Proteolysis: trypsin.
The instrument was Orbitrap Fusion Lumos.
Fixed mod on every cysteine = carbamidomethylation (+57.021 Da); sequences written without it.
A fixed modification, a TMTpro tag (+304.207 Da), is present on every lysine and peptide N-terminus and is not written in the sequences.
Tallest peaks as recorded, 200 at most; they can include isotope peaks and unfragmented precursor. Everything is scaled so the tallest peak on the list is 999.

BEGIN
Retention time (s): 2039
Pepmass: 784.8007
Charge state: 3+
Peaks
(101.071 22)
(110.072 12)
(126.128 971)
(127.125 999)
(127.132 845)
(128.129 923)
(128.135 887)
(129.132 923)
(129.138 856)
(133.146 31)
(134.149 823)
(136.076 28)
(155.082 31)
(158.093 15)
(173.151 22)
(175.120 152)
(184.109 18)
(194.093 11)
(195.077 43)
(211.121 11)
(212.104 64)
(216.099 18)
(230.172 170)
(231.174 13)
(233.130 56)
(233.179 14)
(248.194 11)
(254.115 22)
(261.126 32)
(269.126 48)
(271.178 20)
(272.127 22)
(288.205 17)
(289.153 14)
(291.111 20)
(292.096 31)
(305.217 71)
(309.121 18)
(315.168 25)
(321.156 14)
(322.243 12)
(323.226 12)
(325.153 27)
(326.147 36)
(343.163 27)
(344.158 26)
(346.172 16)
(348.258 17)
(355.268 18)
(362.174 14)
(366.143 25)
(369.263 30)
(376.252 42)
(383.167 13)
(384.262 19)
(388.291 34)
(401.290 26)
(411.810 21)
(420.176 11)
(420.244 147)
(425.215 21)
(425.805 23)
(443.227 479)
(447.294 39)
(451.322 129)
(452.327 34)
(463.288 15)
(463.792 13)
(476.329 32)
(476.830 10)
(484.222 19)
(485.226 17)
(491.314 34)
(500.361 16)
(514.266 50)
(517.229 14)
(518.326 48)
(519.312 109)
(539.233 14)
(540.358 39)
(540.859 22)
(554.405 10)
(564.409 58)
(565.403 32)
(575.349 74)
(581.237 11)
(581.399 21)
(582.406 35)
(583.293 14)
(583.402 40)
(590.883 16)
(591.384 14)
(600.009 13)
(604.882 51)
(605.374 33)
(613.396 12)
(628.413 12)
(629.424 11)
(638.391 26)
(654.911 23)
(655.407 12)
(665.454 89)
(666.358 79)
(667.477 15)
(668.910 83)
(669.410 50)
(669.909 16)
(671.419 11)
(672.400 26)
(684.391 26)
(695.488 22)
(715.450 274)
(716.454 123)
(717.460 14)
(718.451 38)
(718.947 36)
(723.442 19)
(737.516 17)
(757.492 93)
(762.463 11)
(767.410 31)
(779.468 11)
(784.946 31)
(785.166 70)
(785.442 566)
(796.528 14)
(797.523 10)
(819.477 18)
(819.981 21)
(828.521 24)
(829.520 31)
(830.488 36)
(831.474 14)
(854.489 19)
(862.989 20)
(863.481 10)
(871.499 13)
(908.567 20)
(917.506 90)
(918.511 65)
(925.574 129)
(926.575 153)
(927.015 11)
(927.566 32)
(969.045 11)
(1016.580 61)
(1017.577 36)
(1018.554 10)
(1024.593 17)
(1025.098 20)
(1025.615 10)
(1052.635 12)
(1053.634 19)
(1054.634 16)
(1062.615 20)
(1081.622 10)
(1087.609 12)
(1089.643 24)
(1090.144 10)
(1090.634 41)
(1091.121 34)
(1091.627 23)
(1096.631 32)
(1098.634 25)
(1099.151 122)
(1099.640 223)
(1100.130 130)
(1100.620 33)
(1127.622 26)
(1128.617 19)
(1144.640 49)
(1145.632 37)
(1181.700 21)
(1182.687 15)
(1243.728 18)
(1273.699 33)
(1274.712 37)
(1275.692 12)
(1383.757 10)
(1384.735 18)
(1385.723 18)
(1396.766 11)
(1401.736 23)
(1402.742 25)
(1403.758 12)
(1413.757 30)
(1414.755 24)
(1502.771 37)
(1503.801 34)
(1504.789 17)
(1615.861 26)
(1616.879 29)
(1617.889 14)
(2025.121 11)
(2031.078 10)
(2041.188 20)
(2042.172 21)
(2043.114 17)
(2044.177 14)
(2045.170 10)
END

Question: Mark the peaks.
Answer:
175.120	y(1) +R
288.205	y(2) +I
401.290	y(3) +L
500.361	y(4) +V
628.413	y(5) +Q
715.450	y(6) +S
830.488	y(7) +D
917.506	y(8) +S
1016.580	y(9) +V
1144.640	y(10) +Q
1273.699	y(11) +E
1401.736	y(12) +Q
1502.771	y(13) +T
1615.861	y(14) +L
737.516	b(1) +K
369.263	b(1)++
425.805	b(2)++ +L
476.329	b(3)++ +T
540.358	b(4)++ +Q
604.882	b(5)++ +E
668.910	b(6)++ +Q
718.451	b(7)++ +V
819.477	b(9)++ +SD
862.989	b(10)++ +S
927.015	b(11)++ +Q
1089.643	b(14)++ +VLI
158.093	y(1)-NH3
271.178	y(2)-NH3
384.262	y(3)-NH3
1127.622	y(10)-NH3
1384.735	y(12)-NH3
854.489	b(10)-NH3++
1024.593	b(13)-NH3++
315.168	int QVS
101.071	imm Q
305.217	cleaved tag
126.128	tag reporter
127.125	tag reporter
127.132	tag reporter
128.129	tag reporter
128.135	tag reporter
129.132	tag reporter
129.138	tag reporter
133.146	tag reporter
134.149	tag reporter
476.830	b(3)++ isotope
540.859	b(4)++ isotope
669.410	b(6)++ isotope
669.909	b(6)++ 2nd isotope
716.454	y(6) isotope
717.460	y(6) 2nd isotope
718.947	b(7)++ isotope
819.981	b(9)++ isotope
918.511	y(8) isotope
1017.577	y(9) isotope
1025.098	b(13)-NH3++ isotope
1090.144	b(14)++ isotope
1128.617	y(10)-NH3 isotope
1274.712	y(11) isotope
1402.742	y(12) isotope

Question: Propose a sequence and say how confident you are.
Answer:
- KLTQEQVSDSQVLIR (secure, 99%)

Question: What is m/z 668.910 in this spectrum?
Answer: mz=668.910; ion=b(6)++; description=the first 6 residues (KLTQEQ), charge 2+

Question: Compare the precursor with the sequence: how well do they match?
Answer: m/z (calc) = 784.7963; error = +5.7 ppm.